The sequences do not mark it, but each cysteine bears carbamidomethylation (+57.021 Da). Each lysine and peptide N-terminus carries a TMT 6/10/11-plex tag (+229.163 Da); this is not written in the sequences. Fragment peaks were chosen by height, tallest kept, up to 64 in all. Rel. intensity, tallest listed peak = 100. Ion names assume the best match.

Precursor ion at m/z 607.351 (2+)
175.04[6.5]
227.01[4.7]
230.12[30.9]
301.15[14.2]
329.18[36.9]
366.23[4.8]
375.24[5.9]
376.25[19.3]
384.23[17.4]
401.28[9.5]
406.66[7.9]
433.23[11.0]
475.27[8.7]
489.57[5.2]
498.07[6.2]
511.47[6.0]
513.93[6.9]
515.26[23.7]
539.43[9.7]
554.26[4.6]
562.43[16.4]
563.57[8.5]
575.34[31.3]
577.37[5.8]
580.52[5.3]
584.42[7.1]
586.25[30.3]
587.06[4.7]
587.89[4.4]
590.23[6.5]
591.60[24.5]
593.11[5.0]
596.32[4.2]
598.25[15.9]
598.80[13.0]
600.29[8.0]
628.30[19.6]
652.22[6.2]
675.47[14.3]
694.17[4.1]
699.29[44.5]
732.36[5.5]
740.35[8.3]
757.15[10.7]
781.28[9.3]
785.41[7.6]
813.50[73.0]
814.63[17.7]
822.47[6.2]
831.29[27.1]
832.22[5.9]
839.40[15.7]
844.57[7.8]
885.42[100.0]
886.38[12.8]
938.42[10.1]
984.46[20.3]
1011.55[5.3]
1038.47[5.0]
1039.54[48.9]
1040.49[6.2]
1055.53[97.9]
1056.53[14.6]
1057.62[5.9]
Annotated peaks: 175.04 [y1], 401.28 [y3], 586.25 [y5], 699.29 [y6], 885.42 [y7], 329.18 [b1], 628.30 [b3], 813.50 [b5], 1039.54 [b7], 384.23 [y3-17], 301.15 [a1], 600.29 [a3], 785.41 [a5], 1011.55 [a7], 515.26 [y4 or b2], 598.25 [precursor-18^2], 587.06 [y5 13C], 814.63 [b5 13C], 886.38 [y7 13C], 1040.49 [b7 13C]
First choice: VWLANPER
Reliability: 98%
Also possible: none in contention
Mods: only the fixed ones
Calculated mass: 1212.6818 Da
Bond coverage: 5 of 7
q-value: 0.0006
Organism: Escherichia coli
Precursor neutral mass: 1212.687 Da
Order not fixed by the main ion series: A4-N5, P6-E7

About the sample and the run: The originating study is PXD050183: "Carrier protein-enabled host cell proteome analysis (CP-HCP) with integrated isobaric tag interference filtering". Taxonomy: Escherichia coli. Sample conditions: strain: DH5-alpha; material: cell lysate digest; medium: LB broth. Digestion protease: trypsin. The fragmentation method was CID, and the measurements were made on Orbitrap Fusion. MS2 resolution: low (0.5 m/z tolerance).